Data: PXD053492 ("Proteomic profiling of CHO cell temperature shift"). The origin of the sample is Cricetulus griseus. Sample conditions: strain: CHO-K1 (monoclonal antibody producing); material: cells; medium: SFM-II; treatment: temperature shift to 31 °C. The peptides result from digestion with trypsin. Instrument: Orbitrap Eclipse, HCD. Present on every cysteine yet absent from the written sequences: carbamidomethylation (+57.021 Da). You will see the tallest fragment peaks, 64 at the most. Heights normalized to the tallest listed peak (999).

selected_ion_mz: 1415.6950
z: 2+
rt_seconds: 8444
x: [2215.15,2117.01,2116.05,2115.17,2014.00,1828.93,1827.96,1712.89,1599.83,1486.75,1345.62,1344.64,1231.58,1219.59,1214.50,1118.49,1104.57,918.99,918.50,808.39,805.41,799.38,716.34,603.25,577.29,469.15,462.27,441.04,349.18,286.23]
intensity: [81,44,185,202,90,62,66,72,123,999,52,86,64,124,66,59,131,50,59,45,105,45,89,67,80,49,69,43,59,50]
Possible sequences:
  IQGCSAVTGEDLLPGIDWLLDDISSR, probability 99%
Modified residues: only the fixed ones
Monoisotopic mass: 2829.3855 Da
Bond coverage: 13 of 25
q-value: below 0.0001
Neutral mass: 2829.375 Da
Stretches of unproven order: I1-V7, G9-E10, P14-I16, L20-D21, S24-R26
Matched peaks:
349.18: y3
462.27: y4
577.29: y5
716.34: b7
799.38: b8-H2O
805.41: y7
918.50: y8
1104.57: y9
1118.49: b11
1219.59: y10
1231.58: b12
1344.64: b13
1486.75: y13
1599.83: y14
1827.96: y16
2014.00: y18